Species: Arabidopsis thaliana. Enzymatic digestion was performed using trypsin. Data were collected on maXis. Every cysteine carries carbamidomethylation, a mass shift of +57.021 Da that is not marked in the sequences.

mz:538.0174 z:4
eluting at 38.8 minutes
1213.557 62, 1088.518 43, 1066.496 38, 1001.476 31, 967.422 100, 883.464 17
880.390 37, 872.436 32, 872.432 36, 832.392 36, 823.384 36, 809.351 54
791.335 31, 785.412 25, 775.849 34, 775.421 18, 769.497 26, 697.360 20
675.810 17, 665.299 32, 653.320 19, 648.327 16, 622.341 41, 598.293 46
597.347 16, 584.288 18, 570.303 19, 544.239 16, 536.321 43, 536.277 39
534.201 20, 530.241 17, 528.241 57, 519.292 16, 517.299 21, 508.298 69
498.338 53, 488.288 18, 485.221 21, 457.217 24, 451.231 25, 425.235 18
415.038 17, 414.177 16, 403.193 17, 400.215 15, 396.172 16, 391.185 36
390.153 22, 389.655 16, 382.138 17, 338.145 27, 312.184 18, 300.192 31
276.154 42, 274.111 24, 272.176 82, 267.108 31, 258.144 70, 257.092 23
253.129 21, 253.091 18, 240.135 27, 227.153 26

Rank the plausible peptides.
{"IWSVLAEHFVSAGSHHDEK": 0.99}

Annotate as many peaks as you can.
258.144 is y2-H2O, 272.176 is a2, 276.154 is y2, 338.145 is AEH internal, 382.138 is HDE internal, 390.153 is HHD internal, 391.185 is y3, 396.172 is y7-H2O^2+, 414.177 is EHF internal, 451.231 is LAEH internal, 528.241 is y4, 665.299 is y5, 675.810 is y12^2+, 775.849 is y14^2+, 791.335 is y7-H2O, 809.351 is y7, 823.384 is y15-H2O^2+, 832.392 is y15^2+, 880.390 is y8, 967.422 is y9, 1066.496 is y10, 1213.557 is y11
Apparently also in the isolation window: IVSLLSESYNPHVR, 3+, precursor 538.63. Ions: 300.192 is b3, 508.298 is y4, 622.341 is y5, 872.436 is y7, 1001.476 is y8